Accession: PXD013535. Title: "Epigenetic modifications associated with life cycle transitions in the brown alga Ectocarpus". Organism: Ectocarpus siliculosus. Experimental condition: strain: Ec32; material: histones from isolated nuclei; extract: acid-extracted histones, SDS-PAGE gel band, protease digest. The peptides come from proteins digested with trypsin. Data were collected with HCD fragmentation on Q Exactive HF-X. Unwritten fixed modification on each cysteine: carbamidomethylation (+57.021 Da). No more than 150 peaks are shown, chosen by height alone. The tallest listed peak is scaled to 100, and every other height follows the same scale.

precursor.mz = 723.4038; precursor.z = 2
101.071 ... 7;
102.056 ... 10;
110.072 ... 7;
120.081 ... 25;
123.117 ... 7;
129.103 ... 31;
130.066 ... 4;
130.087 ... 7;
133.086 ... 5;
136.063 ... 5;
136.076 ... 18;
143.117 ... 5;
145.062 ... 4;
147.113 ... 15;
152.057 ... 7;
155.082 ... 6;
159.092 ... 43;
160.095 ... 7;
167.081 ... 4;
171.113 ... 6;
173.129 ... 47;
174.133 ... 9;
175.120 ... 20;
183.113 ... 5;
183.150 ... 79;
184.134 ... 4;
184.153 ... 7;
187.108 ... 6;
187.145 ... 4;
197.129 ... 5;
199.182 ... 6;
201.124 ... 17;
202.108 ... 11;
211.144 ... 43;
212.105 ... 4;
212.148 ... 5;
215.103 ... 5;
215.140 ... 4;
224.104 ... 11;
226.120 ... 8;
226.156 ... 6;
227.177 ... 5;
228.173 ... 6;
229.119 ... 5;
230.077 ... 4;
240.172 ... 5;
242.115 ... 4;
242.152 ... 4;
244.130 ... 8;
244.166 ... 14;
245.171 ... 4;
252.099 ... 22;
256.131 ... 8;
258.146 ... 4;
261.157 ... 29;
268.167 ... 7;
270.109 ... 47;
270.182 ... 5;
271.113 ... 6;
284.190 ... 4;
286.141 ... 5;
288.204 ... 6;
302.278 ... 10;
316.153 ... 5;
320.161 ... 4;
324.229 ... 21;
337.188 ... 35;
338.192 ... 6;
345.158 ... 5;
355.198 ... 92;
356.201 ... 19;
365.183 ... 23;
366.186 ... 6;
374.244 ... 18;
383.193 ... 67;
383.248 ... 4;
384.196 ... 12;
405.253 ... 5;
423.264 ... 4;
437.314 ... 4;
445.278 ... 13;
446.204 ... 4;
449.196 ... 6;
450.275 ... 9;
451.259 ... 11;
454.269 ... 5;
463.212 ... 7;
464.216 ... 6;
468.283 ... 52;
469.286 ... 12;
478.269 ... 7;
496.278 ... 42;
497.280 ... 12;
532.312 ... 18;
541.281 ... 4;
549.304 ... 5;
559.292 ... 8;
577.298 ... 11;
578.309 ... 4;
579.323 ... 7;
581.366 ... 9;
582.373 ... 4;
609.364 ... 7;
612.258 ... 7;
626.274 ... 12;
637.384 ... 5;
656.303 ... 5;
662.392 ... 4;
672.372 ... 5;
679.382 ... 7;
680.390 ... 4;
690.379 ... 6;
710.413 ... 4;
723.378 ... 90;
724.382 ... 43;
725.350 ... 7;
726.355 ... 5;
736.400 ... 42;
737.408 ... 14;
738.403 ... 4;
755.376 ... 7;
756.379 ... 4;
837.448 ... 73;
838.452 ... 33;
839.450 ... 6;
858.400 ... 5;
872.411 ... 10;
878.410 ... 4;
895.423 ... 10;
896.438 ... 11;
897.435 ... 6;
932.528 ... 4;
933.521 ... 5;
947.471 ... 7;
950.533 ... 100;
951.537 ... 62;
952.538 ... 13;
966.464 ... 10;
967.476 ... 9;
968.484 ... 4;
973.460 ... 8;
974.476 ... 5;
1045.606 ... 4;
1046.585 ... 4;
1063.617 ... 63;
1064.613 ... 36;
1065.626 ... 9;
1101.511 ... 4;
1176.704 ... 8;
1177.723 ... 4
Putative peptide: N(+0.98)GPIILTGFSALNK 0.99
Calculated mass: 1444.7926 Da
Cleavages seen: 12 of 13
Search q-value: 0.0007
Protein match: Acetyl-CoA carboxylase, partial (ACC, D7FZG6)
Location: 585-598
Species: Ectocarpus siliculosus
Neutral mass: 1444.793 Da
Residues the ladder does not order: N1-G2
Assigned peaks:
120.08	immonium F
129.10	y1-H2O
130.09	y1-NH3
145.06	a2
147.11	y1
155.08	internal GP
183.15	internal PI-CO
184.15	internal PI-CO M+1
187.15	internal LT-CO
197.13	internal LT-H2O
199.18	internal II-CO
211.14	internal PI
212.15	internal PI M+1
215.14	internal LT
227.18	internal II
242.12	a3
244.13	y2-NH3
252.10	b3-H2O
261.16	y2
268.17	internal GPI
270.11	b3
271.11	b3 M+1
324.23	internal PII
355.20	a4
356.20	a4 M+1
365.18	b4-H2O
366.19	b4-H2O M+1
374.24	y3
383.19	b4
384.20	b4 M+1
437.31	internal PIIL
445.28	y4
468.28	a5
469.29	a5 M+1
478.27	b5-H2O
496.28	b5
497.28	b5 M+1
532.31	y5
581.37	a6
582.37	a6 M+1
609.36	b6
637.38	y12^2
679.38	y6
680.39	y6 M+1
710.41	b7
736.40	y7
737.41	y7 M+1
837.45	y8
838.45	y8 M+1
839.45	y8 M+2
932.53	y9-H2O
950.53	y9
951.54	y9 M+1
952.54	y9 M+2
1045.61	y10-H2O
1046.59	y10-NH3
1063.62	y10
1064.61	y10 M+1
1065.63	y10 M+2
1176.70	y11